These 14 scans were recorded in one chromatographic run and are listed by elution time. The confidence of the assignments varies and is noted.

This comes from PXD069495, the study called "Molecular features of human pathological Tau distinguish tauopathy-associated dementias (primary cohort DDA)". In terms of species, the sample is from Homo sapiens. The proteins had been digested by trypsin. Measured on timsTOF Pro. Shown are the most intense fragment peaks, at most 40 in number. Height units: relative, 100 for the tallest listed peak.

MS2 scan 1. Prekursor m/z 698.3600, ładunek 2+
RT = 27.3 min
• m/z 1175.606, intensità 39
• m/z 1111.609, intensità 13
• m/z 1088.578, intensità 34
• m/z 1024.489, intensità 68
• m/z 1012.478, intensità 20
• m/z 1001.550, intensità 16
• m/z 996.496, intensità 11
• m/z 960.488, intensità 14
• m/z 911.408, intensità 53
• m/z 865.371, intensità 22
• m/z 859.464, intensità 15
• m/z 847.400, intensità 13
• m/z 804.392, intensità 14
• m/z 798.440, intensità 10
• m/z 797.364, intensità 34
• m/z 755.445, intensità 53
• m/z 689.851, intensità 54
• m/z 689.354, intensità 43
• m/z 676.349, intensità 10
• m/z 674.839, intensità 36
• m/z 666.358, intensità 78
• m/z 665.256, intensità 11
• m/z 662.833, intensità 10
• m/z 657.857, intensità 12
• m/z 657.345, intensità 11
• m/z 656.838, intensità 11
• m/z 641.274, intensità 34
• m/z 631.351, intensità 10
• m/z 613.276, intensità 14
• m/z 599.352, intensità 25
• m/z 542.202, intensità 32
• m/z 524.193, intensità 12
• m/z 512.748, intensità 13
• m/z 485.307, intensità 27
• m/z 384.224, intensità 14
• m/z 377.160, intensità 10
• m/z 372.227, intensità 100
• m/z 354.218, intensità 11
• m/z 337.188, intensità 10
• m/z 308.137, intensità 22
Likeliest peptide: AHSS[+27.9949]MVGVNLPQK
Probability correct: 20%
Runners-up: AHS[+27.9949]SMVGVNLPQK (15%)
Positional isomers that this scan does not fully resolve.
Peak assignments, taking the likeliest candidate: {"372.23": "y3", "1024.49": "b10", "689.85": "prec-NH3 2+", "755.45": "y7", "911.41": "b9", "689.35": "prec-H2O 2+", "641.27": "b6", "797.36": "b8", "542.20": "b5", "485.31": "y4", "599.35": "y5", "613.28": "a6", "384.22": "GVNL internal", "512.75": "b10 2+", "524.19": "b5-H2O", "996.50": "a10", "662.83": "y12 2+"}

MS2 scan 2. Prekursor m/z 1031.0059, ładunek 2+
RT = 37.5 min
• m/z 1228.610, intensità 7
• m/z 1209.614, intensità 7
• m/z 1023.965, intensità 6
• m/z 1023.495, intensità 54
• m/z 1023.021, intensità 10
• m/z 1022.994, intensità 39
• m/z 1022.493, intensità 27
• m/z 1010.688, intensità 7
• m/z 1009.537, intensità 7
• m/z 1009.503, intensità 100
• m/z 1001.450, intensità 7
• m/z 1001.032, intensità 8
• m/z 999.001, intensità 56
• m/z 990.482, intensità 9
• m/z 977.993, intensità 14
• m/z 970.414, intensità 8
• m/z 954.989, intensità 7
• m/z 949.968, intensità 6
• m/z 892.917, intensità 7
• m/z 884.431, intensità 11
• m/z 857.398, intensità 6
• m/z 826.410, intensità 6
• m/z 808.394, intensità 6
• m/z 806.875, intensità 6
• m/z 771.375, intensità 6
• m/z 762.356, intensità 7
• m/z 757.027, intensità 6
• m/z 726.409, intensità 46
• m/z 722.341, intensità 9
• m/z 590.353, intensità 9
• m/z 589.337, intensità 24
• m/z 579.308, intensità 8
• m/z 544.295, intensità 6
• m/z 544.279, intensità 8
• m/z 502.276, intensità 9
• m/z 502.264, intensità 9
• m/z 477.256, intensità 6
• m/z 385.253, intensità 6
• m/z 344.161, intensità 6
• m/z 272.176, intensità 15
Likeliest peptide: YLATASTM[+15.9949]DHAR[+0.9840]HGFLPR
Probability correct: 85%
Monoisotopic mass: 2059.9898 Da | Matched intensity: 54% | Stretches of unproven order: Y1-L2, S6-D9, H10-R12, G14-F15, P17-R18
Peak assignments: {"999.00": "prec-CH4SO 2+", "1023.50": "prec-NH3 2+ 13C2", "726.41": "y6", "1022.99": "prec-NH3 2+ 13C", "1022.49": "prec-NH3 2+", "589.34": "y5", "272.18": "y2", "884.43": "y16-NH3 2+", "502.26": "b5-H2O", "970.41": "b9", "762.36": "y13-H2O 2+", "892.92": "y16 2+", "385.25": "y3", "771.38": "y13 2+", "806.88": "y14 2+", "857.40": "y15 2+"}

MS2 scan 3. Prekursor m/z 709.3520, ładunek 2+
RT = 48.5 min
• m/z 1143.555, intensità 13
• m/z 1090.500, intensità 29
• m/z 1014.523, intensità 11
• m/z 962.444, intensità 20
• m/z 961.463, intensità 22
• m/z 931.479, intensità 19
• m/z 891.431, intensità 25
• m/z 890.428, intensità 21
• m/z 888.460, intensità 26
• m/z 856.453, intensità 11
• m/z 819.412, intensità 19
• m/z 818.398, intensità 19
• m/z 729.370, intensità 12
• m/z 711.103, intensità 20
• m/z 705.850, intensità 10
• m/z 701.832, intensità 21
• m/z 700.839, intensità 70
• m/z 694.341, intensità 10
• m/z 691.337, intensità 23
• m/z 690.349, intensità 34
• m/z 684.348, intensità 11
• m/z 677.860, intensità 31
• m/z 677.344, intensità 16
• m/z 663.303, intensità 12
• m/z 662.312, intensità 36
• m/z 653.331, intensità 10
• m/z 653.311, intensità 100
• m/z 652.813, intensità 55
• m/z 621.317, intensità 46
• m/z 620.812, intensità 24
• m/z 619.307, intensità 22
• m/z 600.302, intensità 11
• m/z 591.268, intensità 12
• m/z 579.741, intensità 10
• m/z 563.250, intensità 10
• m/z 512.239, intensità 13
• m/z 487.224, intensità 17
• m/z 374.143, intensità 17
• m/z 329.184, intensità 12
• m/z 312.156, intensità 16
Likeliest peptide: IPEM[+15.9949]LQAEIDSR
Probability correct: 75%
Peak assignments: {"700.84": "prec-NH3 2+", "652.81": "y11 2+", "690.35": "y6", "620.81": "y11-CH4SO 2+", "619.31": "y5", "931.48": "y8", "818.40": "y7", "487.22": "b4", "1014.52": "y9-CH4SO", "600.30": "b5"}

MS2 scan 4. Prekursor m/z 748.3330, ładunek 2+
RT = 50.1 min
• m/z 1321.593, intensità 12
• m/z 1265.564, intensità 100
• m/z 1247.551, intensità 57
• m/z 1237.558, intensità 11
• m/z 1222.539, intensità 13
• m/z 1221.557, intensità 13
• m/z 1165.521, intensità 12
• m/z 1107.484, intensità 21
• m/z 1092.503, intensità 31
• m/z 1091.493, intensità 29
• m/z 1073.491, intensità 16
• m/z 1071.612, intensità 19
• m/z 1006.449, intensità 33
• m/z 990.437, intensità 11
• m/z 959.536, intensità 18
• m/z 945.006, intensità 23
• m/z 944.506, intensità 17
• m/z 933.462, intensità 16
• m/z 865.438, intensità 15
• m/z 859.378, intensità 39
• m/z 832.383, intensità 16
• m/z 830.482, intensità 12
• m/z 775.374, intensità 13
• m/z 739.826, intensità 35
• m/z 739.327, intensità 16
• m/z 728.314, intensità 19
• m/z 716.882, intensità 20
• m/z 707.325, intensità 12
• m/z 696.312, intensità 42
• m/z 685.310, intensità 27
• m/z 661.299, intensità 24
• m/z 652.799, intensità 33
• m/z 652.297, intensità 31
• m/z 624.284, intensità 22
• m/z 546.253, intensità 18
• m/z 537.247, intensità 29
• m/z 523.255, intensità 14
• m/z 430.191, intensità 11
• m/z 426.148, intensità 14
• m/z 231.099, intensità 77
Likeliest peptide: SSPC[+71.0371]IHYFTGTPD
Probability correct: 99%
Monoisotopic mass: 1494.6449 Da | Matched intensity: 60% | Cleavage: one end was not made by the enzyme | Stretches of unproven order: P3-H6, G10-T11, P12-D13
Peak assignments: {"1265.56": "b11", "231.10": "y2", "1247.55": "b11-H2O", "696.31": "b6", "859.38": "b7", "739.83": "prec-NH3 2+", "1006.45": "b8", "652.80": "y11-H2O 2+ 13C", "652.30": "y11-H2O 2+", "685.31": "PC[+71.0371]IHY internal", "661.30": "y11 2+", "624.28": "b11-H2O 2+", "1107.48": "b9", "739.33": "prec-H2O 2+", "832.38": "PC[+71.0371]IHYF internal", "1321.59": "y11", "430.19": "b7 2+"}

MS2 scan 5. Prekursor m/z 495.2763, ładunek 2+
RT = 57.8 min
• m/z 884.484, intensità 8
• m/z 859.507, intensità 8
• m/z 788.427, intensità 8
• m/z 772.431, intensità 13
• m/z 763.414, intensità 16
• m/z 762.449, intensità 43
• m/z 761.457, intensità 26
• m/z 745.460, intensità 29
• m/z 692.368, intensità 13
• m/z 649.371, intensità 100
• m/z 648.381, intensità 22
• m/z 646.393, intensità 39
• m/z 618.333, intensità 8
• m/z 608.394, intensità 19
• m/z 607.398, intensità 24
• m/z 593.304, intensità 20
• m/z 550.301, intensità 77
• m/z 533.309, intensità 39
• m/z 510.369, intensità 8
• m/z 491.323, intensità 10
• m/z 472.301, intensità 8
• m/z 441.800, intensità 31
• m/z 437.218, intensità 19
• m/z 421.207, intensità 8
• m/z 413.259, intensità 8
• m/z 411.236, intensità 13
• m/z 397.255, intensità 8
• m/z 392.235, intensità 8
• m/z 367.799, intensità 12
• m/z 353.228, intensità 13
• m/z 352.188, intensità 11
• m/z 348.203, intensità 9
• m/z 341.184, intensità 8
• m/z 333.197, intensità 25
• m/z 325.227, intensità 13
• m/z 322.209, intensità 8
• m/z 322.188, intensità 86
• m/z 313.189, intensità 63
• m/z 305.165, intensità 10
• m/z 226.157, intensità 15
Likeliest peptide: SGT[-18.0106]LVIDFR
Probability correct: 50%
Runners-up: S[-18.0106]GTLVIDFR (40%)
Positional isomers that this scan does not fully resolve.
Peak assignments, taking the likeliest candidate: {"649.37": "y5", "322.19": "y2", "550.30": "y4", "313.19": "a4", "762.45": "y6", "437.22": "y3", "305.17": "y2-NH3", "341.18": "b4"}

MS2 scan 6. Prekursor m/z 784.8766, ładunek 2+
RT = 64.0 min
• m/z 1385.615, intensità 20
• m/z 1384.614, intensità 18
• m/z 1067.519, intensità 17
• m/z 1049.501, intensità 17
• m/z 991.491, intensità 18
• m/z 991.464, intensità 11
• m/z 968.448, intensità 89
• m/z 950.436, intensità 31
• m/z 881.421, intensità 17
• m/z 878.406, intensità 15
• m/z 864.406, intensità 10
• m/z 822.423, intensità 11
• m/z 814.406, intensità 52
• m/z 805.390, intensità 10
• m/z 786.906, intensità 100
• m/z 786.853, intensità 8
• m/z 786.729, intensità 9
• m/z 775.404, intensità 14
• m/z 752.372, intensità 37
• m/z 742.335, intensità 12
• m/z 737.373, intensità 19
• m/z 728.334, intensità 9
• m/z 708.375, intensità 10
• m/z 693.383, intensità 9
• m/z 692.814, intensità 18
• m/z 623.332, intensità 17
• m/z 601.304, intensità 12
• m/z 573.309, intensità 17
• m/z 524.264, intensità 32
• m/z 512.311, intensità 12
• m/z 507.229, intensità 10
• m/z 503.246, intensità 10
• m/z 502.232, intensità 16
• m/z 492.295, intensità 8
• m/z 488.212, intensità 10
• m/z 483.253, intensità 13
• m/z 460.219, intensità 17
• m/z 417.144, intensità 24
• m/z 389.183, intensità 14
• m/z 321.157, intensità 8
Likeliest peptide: IAGD[-18.0106]YVSEEVWYR
Probability correct: 85%
Monoisotopic mass: 1567.7307 Da | Matched intensity: 47% | Stretches of unproven order: G3-Y5, W11-R13
Peak assignments: {"968.45": "y7", "752.37": "y5", "524.26": "y3", "950.44": "y7-H2O", "1385.62": "y11 13C", "692.81": "y11 2+", "1384.61": "y11", "1067.52": "y8", "1049.50": "y8-H2O", "623.33": "y4", "881.42": "y6", "573.31": "a6", "502.23": "b5", "601.30": "b6", "728.33": "y12 2+", "321.16": "b4-H2O"}

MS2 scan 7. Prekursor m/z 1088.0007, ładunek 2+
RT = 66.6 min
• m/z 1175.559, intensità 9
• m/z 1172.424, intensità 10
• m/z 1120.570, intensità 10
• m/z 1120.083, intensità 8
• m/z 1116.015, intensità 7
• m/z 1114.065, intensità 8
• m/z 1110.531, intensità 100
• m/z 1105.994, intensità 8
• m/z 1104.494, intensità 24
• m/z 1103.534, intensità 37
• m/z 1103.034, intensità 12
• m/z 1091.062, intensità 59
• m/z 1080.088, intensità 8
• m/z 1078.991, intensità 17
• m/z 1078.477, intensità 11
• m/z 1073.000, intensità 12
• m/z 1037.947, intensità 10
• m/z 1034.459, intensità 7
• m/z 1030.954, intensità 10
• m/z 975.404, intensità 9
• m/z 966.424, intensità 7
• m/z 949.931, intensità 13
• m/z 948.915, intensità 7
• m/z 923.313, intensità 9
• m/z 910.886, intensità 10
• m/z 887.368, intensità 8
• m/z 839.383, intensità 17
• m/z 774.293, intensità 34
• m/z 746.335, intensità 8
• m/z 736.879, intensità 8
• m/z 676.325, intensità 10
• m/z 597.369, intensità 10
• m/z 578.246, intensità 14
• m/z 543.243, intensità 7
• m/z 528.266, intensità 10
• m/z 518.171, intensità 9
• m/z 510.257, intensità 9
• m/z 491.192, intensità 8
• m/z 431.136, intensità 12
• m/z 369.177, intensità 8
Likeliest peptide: [+27.9949]-SADESGQALLAAGHYASDEVR
Probability correct: 35%
Peak assignments: {"774.29": "b8", "1104.49": "y10", "839.38": "y7", "1078.99": "prec-H2O 2+", "431.14": "b4", "676.33": "y6", "1175.56": "y11", "518.17": "b5", "736.88": "y14 2+", "887.37": "b9"}

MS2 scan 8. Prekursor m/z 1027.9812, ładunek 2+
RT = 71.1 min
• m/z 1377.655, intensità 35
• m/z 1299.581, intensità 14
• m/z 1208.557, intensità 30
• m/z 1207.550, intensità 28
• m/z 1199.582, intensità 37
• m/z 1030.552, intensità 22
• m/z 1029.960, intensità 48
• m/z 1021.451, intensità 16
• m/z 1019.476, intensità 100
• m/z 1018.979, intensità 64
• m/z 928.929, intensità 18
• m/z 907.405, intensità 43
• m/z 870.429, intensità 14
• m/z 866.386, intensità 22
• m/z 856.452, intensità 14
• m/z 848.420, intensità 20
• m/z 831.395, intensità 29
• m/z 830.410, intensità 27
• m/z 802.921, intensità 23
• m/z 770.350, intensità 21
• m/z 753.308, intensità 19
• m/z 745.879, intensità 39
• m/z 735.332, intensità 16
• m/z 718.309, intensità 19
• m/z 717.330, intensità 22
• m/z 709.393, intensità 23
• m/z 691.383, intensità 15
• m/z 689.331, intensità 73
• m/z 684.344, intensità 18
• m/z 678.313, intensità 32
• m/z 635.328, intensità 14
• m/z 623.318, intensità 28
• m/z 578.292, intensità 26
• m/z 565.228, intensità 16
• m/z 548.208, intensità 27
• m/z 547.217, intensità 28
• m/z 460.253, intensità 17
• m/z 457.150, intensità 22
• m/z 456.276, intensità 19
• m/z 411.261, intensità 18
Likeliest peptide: QAC[+47.9847]TLLGISESHQM[+15.9949]GIFR
Probability correct: 35%
Peak assignments: {"1019.48": "prec-NH3 2+", "689.33": "y12 2+", "1018.98": "prec-H2O 2+", "745.88": "y13 2+", "1377.66": "y12", "678.31": "b6", "1208.56": "y10 13C", "831.40": "b8-NH3", "1207.55": "y10", "547.22": "b5-H2O", "830.41": "b8-H2O", "848.42": "b8", "718.31": "b7-NH3", "735.33": "b7", "565.23": "b5"}

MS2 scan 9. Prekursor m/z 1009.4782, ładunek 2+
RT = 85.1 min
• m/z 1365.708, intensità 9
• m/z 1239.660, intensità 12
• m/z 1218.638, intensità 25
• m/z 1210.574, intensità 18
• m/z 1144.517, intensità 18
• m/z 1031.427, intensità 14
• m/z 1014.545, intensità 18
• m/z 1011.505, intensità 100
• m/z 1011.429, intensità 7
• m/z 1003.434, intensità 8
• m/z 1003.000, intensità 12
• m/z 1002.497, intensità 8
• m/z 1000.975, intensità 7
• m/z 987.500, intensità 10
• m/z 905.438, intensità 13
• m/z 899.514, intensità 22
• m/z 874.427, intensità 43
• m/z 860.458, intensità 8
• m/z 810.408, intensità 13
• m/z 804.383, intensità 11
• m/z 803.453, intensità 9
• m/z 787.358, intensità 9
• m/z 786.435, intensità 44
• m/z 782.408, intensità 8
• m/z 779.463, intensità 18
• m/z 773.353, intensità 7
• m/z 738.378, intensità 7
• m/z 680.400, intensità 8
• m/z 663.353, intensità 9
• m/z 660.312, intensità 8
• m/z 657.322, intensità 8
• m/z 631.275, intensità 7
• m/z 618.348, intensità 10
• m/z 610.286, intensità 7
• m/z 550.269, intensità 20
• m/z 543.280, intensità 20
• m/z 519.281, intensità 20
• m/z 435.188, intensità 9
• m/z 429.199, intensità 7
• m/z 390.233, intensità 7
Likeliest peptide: no confident match

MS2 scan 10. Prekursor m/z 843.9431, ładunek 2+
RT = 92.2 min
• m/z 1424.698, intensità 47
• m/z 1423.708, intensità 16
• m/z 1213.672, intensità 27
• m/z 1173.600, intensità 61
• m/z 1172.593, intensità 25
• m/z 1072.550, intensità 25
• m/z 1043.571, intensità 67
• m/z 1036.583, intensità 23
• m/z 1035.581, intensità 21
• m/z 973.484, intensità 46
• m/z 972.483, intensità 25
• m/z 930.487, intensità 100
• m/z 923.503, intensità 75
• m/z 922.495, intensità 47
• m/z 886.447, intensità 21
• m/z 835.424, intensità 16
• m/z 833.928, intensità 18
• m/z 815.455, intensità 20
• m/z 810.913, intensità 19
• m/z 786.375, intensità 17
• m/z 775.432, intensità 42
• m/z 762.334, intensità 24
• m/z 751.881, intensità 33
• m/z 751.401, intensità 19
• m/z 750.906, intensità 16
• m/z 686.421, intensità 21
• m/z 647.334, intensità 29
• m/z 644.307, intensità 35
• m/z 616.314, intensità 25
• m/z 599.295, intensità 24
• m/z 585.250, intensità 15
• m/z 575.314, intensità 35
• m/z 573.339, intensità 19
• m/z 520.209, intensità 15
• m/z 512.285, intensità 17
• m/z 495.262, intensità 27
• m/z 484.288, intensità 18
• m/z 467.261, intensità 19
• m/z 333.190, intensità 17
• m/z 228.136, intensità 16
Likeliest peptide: ALC[+71.0371]DGLIDELNQALK
Probability correct: 99%
Monoisotopic mass: 1685.8658 Da | Matched intensity: 31% | Cleavage: one end was not made by the enzyme | Stretches of unproven order: A1-L2, C3-D4, G5-L6, N11-K15
Peak assignments: {"930.49": "y8", "1043.57": "y9", "644.31": "b6", "751.88": "y13 2+", "1213.67": "y11", "616.31": "a6", "686.42": "y6", "815.46": "y7", "573.34": "y5", "835.42": "prec-NH3 2+"}

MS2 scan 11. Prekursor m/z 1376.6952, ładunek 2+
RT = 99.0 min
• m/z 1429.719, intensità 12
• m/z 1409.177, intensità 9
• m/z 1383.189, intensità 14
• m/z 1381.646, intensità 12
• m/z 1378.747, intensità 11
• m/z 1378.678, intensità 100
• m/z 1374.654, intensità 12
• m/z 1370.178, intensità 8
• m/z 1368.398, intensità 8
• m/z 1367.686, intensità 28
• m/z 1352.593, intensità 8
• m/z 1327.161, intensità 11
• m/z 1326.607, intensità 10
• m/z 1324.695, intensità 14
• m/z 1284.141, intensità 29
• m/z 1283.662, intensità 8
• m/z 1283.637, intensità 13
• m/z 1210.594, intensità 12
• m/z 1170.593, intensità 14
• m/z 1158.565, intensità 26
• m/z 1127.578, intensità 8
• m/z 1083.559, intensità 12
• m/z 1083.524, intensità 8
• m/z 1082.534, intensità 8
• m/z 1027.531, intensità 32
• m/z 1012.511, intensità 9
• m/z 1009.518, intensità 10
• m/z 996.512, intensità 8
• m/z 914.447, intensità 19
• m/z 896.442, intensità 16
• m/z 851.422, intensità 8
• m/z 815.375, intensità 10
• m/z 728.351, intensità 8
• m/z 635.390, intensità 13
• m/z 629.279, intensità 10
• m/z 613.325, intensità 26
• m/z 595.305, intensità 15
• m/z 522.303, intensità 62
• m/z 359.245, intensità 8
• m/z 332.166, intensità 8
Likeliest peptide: VSPETVDSVIMGN[+0.9840]VLQSSSDAIYLAR
Probability correct: 65%
Runners-up: VSPETVDSVIMGNVLQ[+0.9840]SSSDAIYLAR (15%)
Positional isomers that this scan does not fully resolve.
Peak assignments, taking the likeliest candidate: {"522.30": "y4", "1027.53": "b10", "1284.14": "y24 2+ 13C", "1367.69": "prec-H2O 2+", "613.33": "b6", "1158.57": "b11", "914.45": "b9", "896.44": "b9-H2O", "595.31": "b6-H2O", "1170.59": "y22 2+", "1283.64": "y24 2+", "635.39": "y5", "1210.59": "y11", "1327.16": "y25 2+", "629.28": "PETVDS internal", "1009.52": "b10-H2O", "815.38": "b8", "359.25": "y3", "728.35": "b7", "1082.53": "y10"}

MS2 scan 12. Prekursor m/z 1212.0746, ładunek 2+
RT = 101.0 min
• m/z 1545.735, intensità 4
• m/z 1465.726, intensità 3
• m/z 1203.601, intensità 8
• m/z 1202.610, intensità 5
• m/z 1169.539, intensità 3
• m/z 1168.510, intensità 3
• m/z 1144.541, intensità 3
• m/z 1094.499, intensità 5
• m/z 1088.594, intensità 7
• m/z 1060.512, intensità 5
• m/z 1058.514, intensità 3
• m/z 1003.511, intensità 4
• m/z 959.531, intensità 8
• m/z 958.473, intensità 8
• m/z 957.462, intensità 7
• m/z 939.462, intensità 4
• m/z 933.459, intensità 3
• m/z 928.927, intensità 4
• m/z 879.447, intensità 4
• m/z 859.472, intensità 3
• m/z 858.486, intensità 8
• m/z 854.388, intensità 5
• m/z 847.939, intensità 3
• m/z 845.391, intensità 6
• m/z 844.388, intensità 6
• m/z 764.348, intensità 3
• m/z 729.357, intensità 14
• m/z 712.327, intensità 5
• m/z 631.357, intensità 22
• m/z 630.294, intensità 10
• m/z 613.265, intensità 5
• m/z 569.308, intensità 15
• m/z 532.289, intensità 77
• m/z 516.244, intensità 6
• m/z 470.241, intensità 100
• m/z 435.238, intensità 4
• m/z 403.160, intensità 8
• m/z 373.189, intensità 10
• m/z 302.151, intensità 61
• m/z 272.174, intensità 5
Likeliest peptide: IVSSASTDLQDYTYYFVPAPW
Probability correct: 90%
Monoisotopic mass: 2422.1369 Da | Matched intensity: 41% | Cleavage: one end was not made by the enzyme | Stretches of unproven order: I1-Y14, Y15-F16, P20-W21
Peak assignments: {"470.24": "y4", "302.15": "y2", "569.31": "y5", "373.19": "y3", "879.45": "y7"}

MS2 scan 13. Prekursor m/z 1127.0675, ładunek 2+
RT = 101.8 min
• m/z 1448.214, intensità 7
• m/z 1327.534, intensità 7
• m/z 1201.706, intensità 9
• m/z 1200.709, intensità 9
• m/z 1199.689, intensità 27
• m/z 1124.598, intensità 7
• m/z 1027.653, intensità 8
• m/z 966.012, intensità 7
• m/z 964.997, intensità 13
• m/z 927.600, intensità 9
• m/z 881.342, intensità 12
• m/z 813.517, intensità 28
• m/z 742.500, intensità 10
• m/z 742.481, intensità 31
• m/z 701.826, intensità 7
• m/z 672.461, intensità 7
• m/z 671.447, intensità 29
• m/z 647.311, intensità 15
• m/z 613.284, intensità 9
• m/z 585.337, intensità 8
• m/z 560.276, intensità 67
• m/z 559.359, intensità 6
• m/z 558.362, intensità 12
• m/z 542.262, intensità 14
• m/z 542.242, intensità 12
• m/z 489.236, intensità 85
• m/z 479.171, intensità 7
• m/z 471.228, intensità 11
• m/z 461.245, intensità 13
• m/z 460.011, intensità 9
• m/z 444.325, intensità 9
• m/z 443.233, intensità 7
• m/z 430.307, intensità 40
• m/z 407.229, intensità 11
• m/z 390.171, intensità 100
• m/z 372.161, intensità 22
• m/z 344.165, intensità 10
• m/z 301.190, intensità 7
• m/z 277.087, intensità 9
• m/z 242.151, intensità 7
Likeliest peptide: [+27.9949]-M[+15.9949]TLVASEDYGDTLAAIQGLLK
Probability correct: 85%
Monoisotopic mass: 2252.1246 Da | Matched intensity: 73% | Stretches of unproven order: M1-T2, E7-Y9, G10-D11, G18-K21
Peak assignments: {"390.17": "b3", "489.24": "b4", "560.28": "b5", "430.31": "y4", "742.48": "y7", "671.45": "y6", "813.52": "y8", "1199.69": "y12", "372.16": "b3-H2O", "647.31": "b6", "542.26": "b5-H2O", "461.25": "a4", "558.36": "y5", "471.23": "b4-H2O", "277.09": "b2", "1027.65": "y10", "242.15": "IQ internal", "1327.53": "b12"}

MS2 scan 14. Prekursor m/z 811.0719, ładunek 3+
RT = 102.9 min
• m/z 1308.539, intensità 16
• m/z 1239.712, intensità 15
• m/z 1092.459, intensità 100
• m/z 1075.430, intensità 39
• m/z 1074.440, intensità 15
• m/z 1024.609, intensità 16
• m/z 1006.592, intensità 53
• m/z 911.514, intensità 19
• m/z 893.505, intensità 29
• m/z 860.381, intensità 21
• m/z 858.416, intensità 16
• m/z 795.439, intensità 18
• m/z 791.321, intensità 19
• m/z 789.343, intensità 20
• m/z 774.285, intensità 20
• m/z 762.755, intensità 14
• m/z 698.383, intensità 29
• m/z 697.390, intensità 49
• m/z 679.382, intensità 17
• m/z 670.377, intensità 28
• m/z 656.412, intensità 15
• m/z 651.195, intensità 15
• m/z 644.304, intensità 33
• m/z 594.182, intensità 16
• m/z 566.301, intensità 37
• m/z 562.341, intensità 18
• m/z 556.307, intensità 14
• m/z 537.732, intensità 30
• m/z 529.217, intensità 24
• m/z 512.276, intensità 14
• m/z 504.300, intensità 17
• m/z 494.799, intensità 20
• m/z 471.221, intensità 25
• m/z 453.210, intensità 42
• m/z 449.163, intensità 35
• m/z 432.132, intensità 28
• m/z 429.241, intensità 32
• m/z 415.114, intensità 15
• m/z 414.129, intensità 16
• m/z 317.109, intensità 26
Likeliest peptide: EGGVQLLLTIVDTPGFGDAVDNSN
Probability correct: 90%
Monoisotopic mass: 2430.1914 Da | Matched intensity: 57% | Cleavage: one end was not made by the enzyme | Stretches of unproven order: E1-Q5, L8-T9, D12-T13, P14-F16, G17-V20, D21-N24
Peak assignments: {"1092.46": "y11", "1006.59": "b10-H2O", "697.39": "b7", "453.21": "b5-H2O", "1075.43": "y11-NH3", "566.30": "b6-H2O", "449.16": "y4", "893.51": "b9-H2O", "432.13": "y4-NH3", "317.11": "y3-NH3", "471.22": "b5", "774.29": "y8-NH3", "911.51": "b9", "791.32": "y8", "679.38": "b7-H2O", "1024.61": "b10", "1308.54": "y13", "1074.44": "y11-H2O"}